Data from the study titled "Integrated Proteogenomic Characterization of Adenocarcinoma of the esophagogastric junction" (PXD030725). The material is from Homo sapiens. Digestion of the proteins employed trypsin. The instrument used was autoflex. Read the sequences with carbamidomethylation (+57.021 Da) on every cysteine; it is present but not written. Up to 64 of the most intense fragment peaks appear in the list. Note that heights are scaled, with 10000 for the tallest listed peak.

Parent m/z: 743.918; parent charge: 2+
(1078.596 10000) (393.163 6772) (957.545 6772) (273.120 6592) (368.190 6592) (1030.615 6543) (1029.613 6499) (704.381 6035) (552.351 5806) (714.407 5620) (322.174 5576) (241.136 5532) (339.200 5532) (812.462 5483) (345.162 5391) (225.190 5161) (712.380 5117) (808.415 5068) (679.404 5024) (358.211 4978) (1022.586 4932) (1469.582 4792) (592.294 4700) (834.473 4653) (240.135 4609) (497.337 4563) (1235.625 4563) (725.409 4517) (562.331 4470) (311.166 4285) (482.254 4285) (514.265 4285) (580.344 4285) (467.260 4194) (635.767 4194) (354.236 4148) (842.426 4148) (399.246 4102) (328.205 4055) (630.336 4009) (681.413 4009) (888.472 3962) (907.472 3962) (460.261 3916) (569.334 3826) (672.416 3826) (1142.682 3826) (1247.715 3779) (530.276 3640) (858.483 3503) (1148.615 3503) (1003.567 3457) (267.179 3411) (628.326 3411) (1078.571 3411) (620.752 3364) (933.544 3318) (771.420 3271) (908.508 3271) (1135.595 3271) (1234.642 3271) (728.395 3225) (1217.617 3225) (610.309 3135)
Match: (+26.02)-VNVAGLVLAGSADFK (confidence 0.35)
Assigned peaks: 552.351 is a6, 322.174 is b3-NH3, 339.200 is b3, 808.415 is y8, 679.404 is b7, 240.135 is b2, 562.331 is b6-H2O, 580.344 is b6, 467.260 is b5, 907.472 is y9, 1247.715 is y13, 1148.615 is y12